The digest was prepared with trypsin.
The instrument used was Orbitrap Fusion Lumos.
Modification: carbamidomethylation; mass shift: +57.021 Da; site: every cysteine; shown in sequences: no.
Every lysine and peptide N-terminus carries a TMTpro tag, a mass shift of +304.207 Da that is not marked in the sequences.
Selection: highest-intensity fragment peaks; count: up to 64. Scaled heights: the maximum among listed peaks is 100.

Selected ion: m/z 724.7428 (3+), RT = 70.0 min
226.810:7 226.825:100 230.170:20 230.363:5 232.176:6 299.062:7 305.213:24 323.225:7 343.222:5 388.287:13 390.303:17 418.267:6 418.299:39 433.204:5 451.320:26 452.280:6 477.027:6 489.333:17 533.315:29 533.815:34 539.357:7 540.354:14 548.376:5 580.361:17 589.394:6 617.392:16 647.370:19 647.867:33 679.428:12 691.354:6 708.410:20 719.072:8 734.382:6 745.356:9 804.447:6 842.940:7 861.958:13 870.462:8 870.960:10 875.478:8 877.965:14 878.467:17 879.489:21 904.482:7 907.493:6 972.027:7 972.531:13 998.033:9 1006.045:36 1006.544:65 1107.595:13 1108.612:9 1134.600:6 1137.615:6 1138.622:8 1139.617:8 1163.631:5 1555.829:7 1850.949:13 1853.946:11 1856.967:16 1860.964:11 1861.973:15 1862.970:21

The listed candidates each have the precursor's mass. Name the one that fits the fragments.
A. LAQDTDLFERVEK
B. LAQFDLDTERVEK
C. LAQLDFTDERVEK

Answer B: LAQFDLDTERVEK. b and y ions matched to peaks: 9 for A, 13 for B and 9 for C.

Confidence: 99%
What each peak is:
y_1+	451.320
y_2+	580.361
y_3+	679.428
y_4++	418.267
y_6++	533.315
y_8++	647.370
y_10+	1555.829
y_12++	877.965
b_1+	418.299
b_2+	489.333
b_3+	617.392
b_5+	879.489
b_7+	1107.595
y_7-NH3+	1163.631
a_1+	390.303
a_3+	589.394
parent-NH3+++	719.072
whole tag	305.213
y_6++ 13C	533.815
y_12++ 13C	878.467